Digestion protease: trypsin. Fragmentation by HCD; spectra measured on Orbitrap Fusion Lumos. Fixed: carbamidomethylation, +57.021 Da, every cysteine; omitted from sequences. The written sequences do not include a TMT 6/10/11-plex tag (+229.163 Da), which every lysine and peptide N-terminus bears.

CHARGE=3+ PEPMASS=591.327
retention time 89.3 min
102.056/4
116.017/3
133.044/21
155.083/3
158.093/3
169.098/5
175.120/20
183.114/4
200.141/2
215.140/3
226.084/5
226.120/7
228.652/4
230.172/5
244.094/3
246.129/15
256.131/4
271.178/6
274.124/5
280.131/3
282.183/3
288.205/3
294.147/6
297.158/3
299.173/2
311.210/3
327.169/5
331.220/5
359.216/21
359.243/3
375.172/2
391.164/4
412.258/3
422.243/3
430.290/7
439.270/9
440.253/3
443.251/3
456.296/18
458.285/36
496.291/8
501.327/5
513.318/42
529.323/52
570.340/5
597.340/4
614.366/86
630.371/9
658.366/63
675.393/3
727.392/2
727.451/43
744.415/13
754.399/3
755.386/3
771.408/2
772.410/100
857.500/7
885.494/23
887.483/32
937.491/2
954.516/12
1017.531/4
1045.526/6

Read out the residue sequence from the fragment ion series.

The neutral mass calculated from the precursor m/z 591.327 and charge 3+ is 1770.959 Da.

y series | from C-terminus | start H2O + H+ (19.018):
y1 175.120: +156.102 = R
y2 288.205: +113.085 = L/I
y3 359.243: +71.038 = A
y4 456.296: +97.053 = P
y5 513.318: +57.022 = G
y6 614.366: +101.048 = T
y7 727.451: +113.085 = L/I
y8 887.483: +160.032 = C(+57.02)
Step from the final y ion to the whole peptide (MH+): 884.48 = a stretch that the mass alone does not identify

Take a proton (1.007) as the start and read the b series from the N-terminus:
b1 359.216: +358.209 = E with the terminal +229.16
b2 458.285: +99.069 = V
b3 529.323: +71.038 = A
b4 658.366: +129.043 = E
b5 772.410: +114.044 = N
b6 885.494: +113.084 = L/I
b7 1045.526: +160.032 = C(+57.02)

The peptide matched here is EVAENLCITGPALR; its mass is calculated as 1770.950 Da. Note that the steps do not separate L from I.

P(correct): 0.99
Assignments: 102.056: immonium E, 133.044: immonium C(cam), 155.083: internal GP, 158.093: y1-NH3+, 169.098: internal PA, 175.120: y1+, 215.140: internal IT, 226.084: internal EN-H2O, 226.120: internal GPA, 228.652: y4++, 230.172: tag ion, 244.094: internal EN, 246.129: internal LC-CO, 256.131: internal TGP, 271.178: y2-NH3+, 274.124: internal LC, 282.183: internal PAL, 288.205: y2+, 299.173: y6-NH3++, 327.169: internal TGPA, 331.220: a1+, 359.216: b1+, 359.243: y3+, 375.172: internal CIT, 430.290: a2+, 439.270: y4-NH3+, 456.296: y4+, 458.285: b2+, 496.291: y5-NH3+, 501.327: a3+, 513.318: y5+, 529.323: b3+, 597.340: y6-NH3+, 614.366: y6+, 630.371: a4+, 658.366: b4+, 727.451: y7+, 744.415: a5+, 754.399: b5-H2O+, 755.386: b5-NH3+, 772.410: b5+, 857.500: a6+, 885.494: b6+, 887.483: y8+, 1017.531: a7+, 1045.526: b7+